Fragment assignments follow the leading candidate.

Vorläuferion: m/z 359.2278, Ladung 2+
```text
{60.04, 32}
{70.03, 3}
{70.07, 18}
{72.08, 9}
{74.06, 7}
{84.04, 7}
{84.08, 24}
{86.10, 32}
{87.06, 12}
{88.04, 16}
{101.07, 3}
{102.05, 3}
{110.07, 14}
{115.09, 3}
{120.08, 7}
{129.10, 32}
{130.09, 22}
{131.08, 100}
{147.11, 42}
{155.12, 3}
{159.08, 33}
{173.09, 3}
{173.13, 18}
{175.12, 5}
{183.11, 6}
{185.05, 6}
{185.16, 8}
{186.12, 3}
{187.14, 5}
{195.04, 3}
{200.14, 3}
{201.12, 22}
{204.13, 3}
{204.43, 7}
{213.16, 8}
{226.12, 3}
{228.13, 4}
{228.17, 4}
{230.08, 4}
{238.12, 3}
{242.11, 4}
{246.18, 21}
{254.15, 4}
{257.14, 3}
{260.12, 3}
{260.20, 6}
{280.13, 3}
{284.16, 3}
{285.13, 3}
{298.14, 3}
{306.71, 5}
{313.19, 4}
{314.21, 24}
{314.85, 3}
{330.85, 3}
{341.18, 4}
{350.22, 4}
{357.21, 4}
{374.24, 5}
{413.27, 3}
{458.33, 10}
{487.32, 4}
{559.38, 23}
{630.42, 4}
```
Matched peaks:
60.04  a1
72.08  V immonium
74.06  T immonium
84.08  K-17 immonium
86.10  L/I immonium
129.10  y1-18
130.09  y1-17
131.08  a2
147.11  y1
159.08  b2
173.09  AT internal
173.13  TV-28 internal
183.11  TV-18 internal
185.16  VL-28 internal
201.12  TV internal
213.16  VL internal
228.17  y2-18
242.11  b3-18
246.18  y2
260.12  b3
306.71  y6-18^2+
314.21  TVL internal
341.18  b4-18
350.22  precursor-18^2+
413.27  TVLV internal
458.33  y4
559.38  y5
630.42  y6
ID: SATVLVK
Confidence: 0.95
PTMs: none
Chemical formula: C32H60N8O10
Monoisotopic mass: 716.4432 Da
Mass error: -3.1 ppm
Protein's organism: Mus musculus
Order not shown by the fragments: V4-L5

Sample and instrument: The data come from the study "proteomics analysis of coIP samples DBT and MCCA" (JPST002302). Source organism: Mus musculus. Conditions of this sample: genotype: wild type; treatment: anti-DBT antibody pull-down. The enzyme used for digestion was trypsin. Fragment spectra were generated by HCD and measured on Q Exactive.